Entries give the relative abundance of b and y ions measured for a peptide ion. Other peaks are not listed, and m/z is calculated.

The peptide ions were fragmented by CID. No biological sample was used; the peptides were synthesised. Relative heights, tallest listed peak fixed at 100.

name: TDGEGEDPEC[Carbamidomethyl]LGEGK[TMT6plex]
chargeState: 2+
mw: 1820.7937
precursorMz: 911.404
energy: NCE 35
x: [376.28,403.15,433.30,460.17,559.79,562.34,589.21,617.30,619.36,681.82,704.24,710.33,732.45,774.86,801.29,803.37,860.88,892.48,930.33,1021.52,1090.36,1118.57,1203.45,1233.60,1260.47,1362.64,1389.51,1419.66,1446.53]
int: [7,3,19,2,6,5,8,3,49,1,39,9,15,4,3,17,7,23,9,5,7,100,24,38,2,6,11,7,4]
ion: ["y1","b4","y2","b5","y8^2","y3","b6","y9^2","y4","y10^2","b7","y11^2","y5","y12^2","b8","y13^2","y14^2","y6","b9","y7","b10","y8","b11","y9","b12","y10","b13","y11","b14"]

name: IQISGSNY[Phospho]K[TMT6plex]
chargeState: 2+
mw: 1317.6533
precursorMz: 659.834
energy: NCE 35
x: [242.15,355.23,376.28,410.69,439.20,442.27,482.72,499.29,539.26,586.32,603.29,619.31,700.36,733.35,820.38,877.40,943.39,964.43,1077.52]
int: [37,25,30,4,8,12,9,8,100,14,21,70,6,19,24,51,24,95,40]
ion: ["b2","b3","y1","y4^2","y5^2","b4","y6^2","b5","y7^2","b6","y8^2","y2","b7","y3","y4","y5","b8","y6","y7"]

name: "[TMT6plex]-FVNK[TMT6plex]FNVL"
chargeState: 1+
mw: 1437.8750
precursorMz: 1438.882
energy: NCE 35
x: [476.31,590.35,849.54,947.61,963.58,1062.65,1094.68,1208.72,1307.79]
int: [11,11,12,82,32,25,52,100,58]
ion: ["b2","b3","y5","b4","y6","y7","b5","b6","b7"]

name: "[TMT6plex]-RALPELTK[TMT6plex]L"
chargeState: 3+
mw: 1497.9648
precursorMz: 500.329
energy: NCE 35
x: [193.64,229.16,285.70,334.23,386.27,398.75,455.29,457.31,465.30,489.36,505.81,521.84,570.39,590.41,667.45,684.44,703.49,796.49,832.53,909.57,929.59,1010.62,1042.67]
int: [7,8,11,13,5,72,34,100,6,35,9,1,12,57,7,11,32,14,5,5,8,2,1]
ion: ["b1^2","b2^2","b3^2","b4^2","b1","b5^2","b6^2","b2","y6^2","y2","b7^2","y7^2","b3","y3","b4","b8^2","y4","b5","y5","b6","y6","b7","y7"]

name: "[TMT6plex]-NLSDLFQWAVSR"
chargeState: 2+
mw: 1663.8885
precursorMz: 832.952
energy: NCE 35
x: [262.15,344.21,361.22,432.26,457.30,544.33,561.29,618.34,659.36,661.35,746.39,772.44,893.46,919.51,1006.55,1047.57,1121.57,1208.61,1233.65,1304.68,1321.69,1403.75,1490.78]
int: [1,24,2,7,16,11,2,13,93,1,11,26,16,19,100,33,13,32,9,10,16,6,7]
ion: ["y2","b1","y3","y4","b2","b3","y9^2","y5","b4","y11^2","y6","b5","y7","b6","y8","b7","y9","y10","b8","b9","y11","b10","b11"]

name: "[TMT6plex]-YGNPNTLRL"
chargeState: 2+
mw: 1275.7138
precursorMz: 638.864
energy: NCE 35
x: [393.23,450.26,564.30,573.32,616.38,713.43,775.39,827.47,876.44,884.49,989.53]
int: [33,17,92,100,58,50,33,8,25,67,25]
ion: ["b1","b2","b3","b8^2","y5","y6","b5","y7","b6","y8","b7"]

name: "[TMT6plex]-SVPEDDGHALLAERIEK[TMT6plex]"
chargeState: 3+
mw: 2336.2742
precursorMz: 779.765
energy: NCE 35
x: [309.70,317.20,376.28,387.76,416.27,487.80,505.32,513.32,533.75,544.34,569.27,600.88,618.40,625.81,636.40,642.37,682.36,704.93,717.87,733.44,757.39,790.95,848.46,860.45,872.42,903.55,912.99,916.99,929.44,961.51,974.58,981.51,1011.05,1066.50,1087.67,1137.54,1200.75,1271.79,1363.71,1465.87,1563.79]
int: [1,13,28,21,28,7,10,4,8,5,13,4,9,11,7,8,6,4,10,75,31,30,11,11,35,4,5,2,6,100,8,19,17,3,6,2,7,5,3,1,2]
ion: ["y3^2","b1","y1","y4^2","b2","y6^2","y2","b3","b8^2","y7^2","b9^2","y8^2","y3","b10^2","y9^2","b4","b11^2","y10^2","b12^2","y11^2","b5","y12^2","y13^2","b14^2","b6","y5","y14^2","b15^2","b7","y15^2","y6","b16^2","y16^2","b8","y7","b9","y8","y9","b11","y11","b13"]

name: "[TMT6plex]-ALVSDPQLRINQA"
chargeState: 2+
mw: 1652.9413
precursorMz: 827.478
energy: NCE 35
x: [301.21,414.29,513.36,600.39,601.34,605.36,714.43,715.42,718.92,782.95,939.54,940.53,1053.61,1054.56,1141.60,1240.66,1353.75]
int: [4,8,8,3,2,2,6,78,3,4,100,37,1,2,6,4,3]
ion: ["b1","b2","b3","b4","y5","b9^2","y6","b5","b11^2","b12^2","y8","b7","b8","y9","y10","y11","y12"]

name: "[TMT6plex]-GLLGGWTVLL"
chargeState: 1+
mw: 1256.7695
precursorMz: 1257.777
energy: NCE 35
x: [513.36,570.38,627.40,813.48,914.53,1013.60,1126.68]
int: [2,1,2,7,18,41,100]
ion: ["b3","b4","b5","b6","b7","b8","b9"]

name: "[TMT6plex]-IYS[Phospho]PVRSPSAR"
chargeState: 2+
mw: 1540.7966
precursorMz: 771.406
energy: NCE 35
x: [246.16,259.14,333.19,343.25,386.72,430.24,435.25,506.32,513.27,517.27,518.75,556.79,600.28,605.32,648.83,673.32,673.37,684.35,869.50,1025.54,1036.49,1112.57,1199.56,1209.62,1296.66,1367.69]
int: [4,1,3,40,6,51,3,35,53,66,12,8,13,6,25,1,72,30,100,42,28,11,39,2,3,26]
ion: ["y2","y5^2","y3","b1","y7^2","y4","y8^2","b2","b6^2","y5","y9^2","b7^2","y10^2","b8^2","b9^2","b3","y6","b10^2","y8","b6","y9","b7","y10","b8","b9","b10"]

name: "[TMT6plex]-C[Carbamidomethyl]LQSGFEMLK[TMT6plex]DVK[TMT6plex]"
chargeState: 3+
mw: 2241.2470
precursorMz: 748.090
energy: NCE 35
x: [376.28,390.20,474.32,475.34,503.28,530.86,590.37,596.38,631.34,660.90,718.38,734.44,762.95,775.40,806.46,826.95,870.49,884.46,922.47,927.03,934.00,947.63,1051.51,1060.71,1182.55,1191.75,1295.63,1320.80,1611.92]
int: [14,12,8,46,6,5,14,22,11,4,12,2,10,5,20,11,6,100,5,23,15,7,14,3,5,2,3,2,3]
ion: ["y1","b1","y4^2","y2","b2","y5^2","y3","y6^2","b3","y7^2","b4","y8^2","y9^2","b5","y10^2","b10^2","y11^2","b11^2","b6","y12^2","b12^2","y4","b7","y5","b8","y6","b9","y7","y10"]

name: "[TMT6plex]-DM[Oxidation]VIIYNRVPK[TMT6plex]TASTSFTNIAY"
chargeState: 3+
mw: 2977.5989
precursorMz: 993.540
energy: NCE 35
x: [345.20,625.84,675.38,704.39,817.47,902.53,916.44,953.06,1000.04,1081.58,1082.61,1094.58,1126.13,1138.12,1194.66,1199.66,1244.19,1250.19,1250.68,1307.21,1317.71,1363.75,1629.87]
int: [33,17,17,17,33,83,17,17,17,33,17,33,17,17,50,33,33,17,33,100,33,17,17]
ion: ["b1","b8^2","b9^2","b4","b5","b11^2","y8","b12^2","y16^2","y17^2","b15^2","b7","b16^2","y18^2","y19^2","b17^2","y20^2","b18^2","b8","b19^2","y21^2","b20^2","y13"]